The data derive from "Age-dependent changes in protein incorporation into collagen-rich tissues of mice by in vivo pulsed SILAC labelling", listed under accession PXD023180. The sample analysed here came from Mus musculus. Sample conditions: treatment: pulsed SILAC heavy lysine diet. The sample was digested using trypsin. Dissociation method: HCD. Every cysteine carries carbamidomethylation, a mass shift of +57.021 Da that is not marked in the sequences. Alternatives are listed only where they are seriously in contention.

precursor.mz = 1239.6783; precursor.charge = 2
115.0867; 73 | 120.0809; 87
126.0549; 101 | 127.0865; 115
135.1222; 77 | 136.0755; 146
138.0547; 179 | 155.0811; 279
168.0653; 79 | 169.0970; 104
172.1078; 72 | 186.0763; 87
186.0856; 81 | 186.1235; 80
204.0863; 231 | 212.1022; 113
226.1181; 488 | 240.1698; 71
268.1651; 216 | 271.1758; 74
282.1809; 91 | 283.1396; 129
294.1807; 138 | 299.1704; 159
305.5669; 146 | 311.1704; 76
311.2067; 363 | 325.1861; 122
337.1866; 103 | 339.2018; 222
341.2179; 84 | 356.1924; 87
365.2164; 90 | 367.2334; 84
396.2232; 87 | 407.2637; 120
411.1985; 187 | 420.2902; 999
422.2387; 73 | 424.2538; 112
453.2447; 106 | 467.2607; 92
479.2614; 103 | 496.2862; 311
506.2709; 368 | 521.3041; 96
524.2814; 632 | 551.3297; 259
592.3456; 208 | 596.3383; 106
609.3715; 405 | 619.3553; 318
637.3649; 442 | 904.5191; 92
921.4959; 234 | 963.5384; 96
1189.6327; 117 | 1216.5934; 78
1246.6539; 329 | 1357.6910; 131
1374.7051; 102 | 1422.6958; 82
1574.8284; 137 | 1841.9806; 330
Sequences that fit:
1. GPAIGGALPGISIQGPEGNLQMPGIK[+6.0201], probability 99%
Intensity explained: 71%
Bonds covered: 14 of 25
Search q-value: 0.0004
Protein match: AHNAK nucleoprotein (Ahnak, E9Q616)
Residues: 5253-5278
Protein's organism: Mus musculus
Precursor neutral mass: 2477.342 Da
Peak assignments: 420.2902 [y4], 524.2814 [b7], 226.1181 [b3], 637.3649 [b8], 609.3715 [a8], 506.2709 [b7-H2O], 311.2067 [a4], 1841.9806 [y18], 1246.6539 [y12], 619.3553 [b8-H2O], 496.2862 [a7], 155.0811 [b2], 551.3297 [y5], 921.4959 [y18(2+)], 339.2018 [b4], 268.1651 [internal LPG], 299.1704 [internal IQG], 1574.8284 [y15], 1357.6910 [y13-NH3], 283.1396 [internal QGP], 1189.6327 [y11], 127.0865 [a2], 453.2447 [b6], 596.3383 [internal PGISIQ], 169.0970 [internal PA], 1374.7051 [y13], 963.5384 [y9], 904.5191 [b11], 467.2607 [internal PAIGGA], 282.1809 [internal PAI], 396.2232 [b5], 356.1924 [internal NLQ], 186.0856 [internal QG], 135.1222 [y1-H2O]